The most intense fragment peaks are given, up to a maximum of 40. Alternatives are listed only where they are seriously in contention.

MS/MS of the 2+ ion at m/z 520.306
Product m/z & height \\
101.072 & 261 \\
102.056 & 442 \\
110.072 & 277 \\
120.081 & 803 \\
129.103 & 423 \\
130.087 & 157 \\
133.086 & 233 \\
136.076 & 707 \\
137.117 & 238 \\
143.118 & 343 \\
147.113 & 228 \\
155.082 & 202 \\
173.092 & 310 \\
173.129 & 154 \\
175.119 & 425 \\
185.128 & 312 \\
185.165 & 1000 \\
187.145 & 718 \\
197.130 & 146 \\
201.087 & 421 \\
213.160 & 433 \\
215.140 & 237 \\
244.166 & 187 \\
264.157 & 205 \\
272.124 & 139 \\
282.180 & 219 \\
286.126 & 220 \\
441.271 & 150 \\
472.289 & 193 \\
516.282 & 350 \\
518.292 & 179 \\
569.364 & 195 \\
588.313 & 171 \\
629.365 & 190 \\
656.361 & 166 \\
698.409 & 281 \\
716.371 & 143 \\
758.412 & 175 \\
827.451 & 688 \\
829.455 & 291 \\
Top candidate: VLEEALLSR(+10)
Match probability: 99%
Mods: a heavy SILAC label on R9
Molecular formula: C39[13C]6H80N8[15N]4O15
Theoretical neutral mass: 1038.5949 Da
Share of listed intensity explained: 27%
Bonds covered: 4 of 8
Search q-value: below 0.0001
Order not fixed by the main ion series: V1-L2, A5-S8
Fragment matches: 102.056 = imm E, 185.128 = y1, 185.165 = a2, 213.160 = b2, 569.364 = y5, 698.409 = y6, 827.451 = y7

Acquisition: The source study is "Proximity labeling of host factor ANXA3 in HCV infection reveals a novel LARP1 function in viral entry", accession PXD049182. Conditions of this sample: organism: Homo sapiens; hepatitis C virus; strain: Huh7.5; material: cell lysate streptavidin pull-down; extract: biotinylated proteins, streptavidin enrichment, in-gel trypsin digest. Digestion: trypsin. Precursors were fragmented using HCD; instrument: Q Exactive.